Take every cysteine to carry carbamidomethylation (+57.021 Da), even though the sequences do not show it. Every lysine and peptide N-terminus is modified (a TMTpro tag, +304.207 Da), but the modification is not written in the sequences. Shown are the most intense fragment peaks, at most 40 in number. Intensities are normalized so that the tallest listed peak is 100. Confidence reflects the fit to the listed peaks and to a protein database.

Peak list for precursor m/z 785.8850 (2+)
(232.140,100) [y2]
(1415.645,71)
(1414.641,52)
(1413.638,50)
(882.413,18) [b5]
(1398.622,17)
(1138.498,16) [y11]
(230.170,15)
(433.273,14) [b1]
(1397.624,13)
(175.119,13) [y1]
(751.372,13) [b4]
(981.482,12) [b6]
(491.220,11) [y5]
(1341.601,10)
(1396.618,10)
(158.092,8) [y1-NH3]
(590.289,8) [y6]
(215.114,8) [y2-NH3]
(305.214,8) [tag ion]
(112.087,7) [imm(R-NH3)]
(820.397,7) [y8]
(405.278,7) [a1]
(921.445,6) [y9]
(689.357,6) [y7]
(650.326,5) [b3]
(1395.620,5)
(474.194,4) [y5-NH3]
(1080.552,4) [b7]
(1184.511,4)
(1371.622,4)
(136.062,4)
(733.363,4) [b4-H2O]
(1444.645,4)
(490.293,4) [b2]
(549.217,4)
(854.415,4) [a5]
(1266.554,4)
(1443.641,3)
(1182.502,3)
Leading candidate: QGCTMVVGSDGR
Estimated confidence: 0.99
Modifications: only the fixed ones; Formula: C56[13C]7H108N18[15N]2O22S2; Calculated mass: 1569.7564 Da; Error: -0.6 ppm; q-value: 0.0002; Protein: Phosphoglucomutase-like protein 5 (PGM5, Q15124); Residues: 58-69; Order not shown by the fragments: G8-D10

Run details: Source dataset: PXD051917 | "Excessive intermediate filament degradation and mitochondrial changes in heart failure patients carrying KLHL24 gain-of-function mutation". Sample organism: Homo sapiens. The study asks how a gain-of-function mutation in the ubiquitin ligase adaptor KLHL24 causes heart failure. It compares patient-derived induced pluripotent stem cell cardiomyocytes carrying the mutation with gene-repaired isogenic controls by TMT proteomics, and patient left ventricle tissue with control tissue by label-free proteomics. The protease used was trypsin. For these measurements the instrument was Orbitrap Exploris 480 and fragmentation was done by HCD.